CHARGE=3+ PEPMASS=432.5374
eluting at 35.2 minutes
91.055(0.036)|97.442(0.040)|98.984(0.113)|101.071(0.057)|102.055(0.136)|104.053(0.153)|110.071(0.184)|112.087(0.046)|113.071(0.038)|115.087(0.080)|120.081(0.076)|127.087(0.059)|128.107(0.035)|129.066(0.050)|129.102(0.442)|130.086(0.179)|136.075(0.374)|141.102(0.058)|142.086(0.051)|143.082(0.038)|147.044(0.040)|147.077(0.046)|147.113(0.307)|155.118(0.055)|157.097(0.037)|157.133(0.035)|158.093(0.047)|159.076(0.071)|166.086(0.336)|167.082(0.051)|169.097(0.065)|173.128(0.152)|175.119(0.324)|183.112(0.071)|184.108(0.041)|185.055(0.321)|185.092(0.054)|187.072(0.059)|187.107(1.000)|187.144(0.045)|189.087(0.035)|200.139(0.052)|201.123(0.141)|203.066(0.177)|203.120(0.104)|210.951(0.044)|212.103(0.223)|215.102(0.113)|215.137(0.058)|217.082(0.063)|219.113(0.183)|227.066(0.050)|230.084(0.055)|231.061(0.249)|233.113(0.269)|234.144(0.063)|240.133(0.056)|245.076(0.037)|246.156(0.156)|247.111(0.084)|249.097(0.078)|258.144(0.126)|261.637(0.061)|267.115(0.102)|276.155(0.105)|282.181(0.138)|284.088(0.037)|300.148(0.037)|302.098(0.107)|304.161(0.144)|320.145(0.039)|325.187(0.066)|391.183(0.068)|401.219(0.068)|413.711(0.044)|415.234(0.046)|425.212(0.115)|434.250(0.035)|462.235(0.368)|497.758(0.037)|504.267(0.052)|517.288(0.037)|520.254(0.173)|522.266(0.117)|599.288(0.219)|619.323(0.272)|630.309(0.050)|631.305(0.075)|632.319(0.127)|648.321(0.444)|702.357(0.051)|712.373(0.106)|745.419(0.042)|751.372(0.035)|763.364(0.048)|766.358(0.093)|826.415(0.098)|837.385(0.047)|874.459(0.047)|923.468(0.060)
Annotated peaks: 175.119 (y1 +R), 246.156 (y2 +A), 462.235 (y4 +SE), 599.288 (y5 +H), 300.148 (y5²⁺), 712.373 (y6 +L), 826.415 (y7 +N), 413.711 (y7²⁺), 923.468 (y8 +P), 497.758 (y9²⁺ +A), 231.061 (b2 +DD), 302.098 (b3 +A), 158.093 (y1-NH3), 284.088 (b3-H2O), 203.066 (a2), 102.055 (Imm-E), 110.071 (Imm-H), 112.087 (Imm-R-NH3)
Assignment: DDAAPNLHSEAR (0.99)
Elemental formula: C52H82N18O21
Calculated monoisotopic mass: 1294.5902 Da
Bonds covered: 9 of 11
From protein: Protein cordon-bleu (Cobl, Q5NBX1)
Protein positions: 988-999
Observed mass: 1294.590 Da
Order taken from the database: S9-E10

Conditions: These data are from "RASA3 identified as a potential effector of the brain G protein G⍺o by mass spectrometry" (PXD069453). In terms of species, the sample is from Mus musculus. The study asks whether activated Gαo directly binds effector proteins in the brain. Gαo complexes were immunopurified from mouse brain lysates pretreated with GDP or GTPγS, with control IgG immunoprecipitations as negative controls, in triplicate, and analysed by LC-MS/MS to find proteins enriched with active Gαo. Sample conditions: material: whole brain lysate immunoprecipitate; treatment: anti-Gαo IP, GDP; dose: 100 µM nucleotide; extract: gel plug in-gel tryptic digest. The peptides come from proteins digested with trypsin. The mass spectrometer used was Q Exactive Plus, with HCD as the fragmentation method.